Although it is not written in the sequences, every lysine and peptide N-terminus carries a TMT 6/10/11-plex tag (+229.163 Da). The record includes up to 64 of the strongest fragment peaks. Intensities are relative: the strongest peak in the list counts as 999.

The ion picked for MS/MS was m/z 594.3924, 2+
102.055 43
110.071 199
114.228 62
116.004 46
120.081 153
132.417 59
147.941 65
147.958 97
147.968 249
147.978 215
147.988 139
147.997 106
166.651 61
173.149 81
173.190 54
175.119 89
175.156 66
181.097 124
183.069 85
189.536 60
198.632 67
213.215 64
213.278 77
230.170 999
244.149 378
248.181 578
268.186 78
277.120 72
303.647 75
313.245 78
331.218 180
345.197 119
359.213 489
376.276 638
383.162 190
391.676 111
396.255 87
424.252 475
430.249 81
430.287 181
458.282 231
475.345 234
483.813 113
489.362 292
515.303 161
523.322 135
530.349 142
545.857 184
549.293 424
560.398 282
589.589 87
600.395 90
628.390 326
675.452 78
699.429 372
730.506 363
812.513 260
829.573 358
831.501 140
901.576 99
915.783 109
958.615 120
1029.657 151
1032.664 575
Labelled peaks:
  376.276 y1+
  489.362 y2+
  560.398 y3+
  730.506 y5+
  829.573 y6+
  359.213 b1+
  458.282 b2+
  515.303 b3+
  628.390 b4+
  699.429 b5+
  812.513 b6+
  331.218 a1+
  430.287 a2+
  600.395 a4+
  102.055 E immonium
  230.170 whole tag
Candidate: EVGLALK, probability 98%
Elemental formula: C49[13C]8H100N10[15N]2O14
Theoretical neutral mass: 1186.7691 Da
Precursor error: +1.0 ppm
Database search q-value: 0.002
Order taken from the database: none

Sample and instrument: The analysed material came from Canis lupus familiaris. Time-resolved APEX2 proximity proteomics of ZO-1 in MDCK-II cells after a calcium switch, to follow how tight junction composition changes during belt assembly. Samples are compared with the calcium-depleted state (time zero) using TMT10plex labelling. Digest: trypsin. Instrument = Orbitrap Fusion Lumos.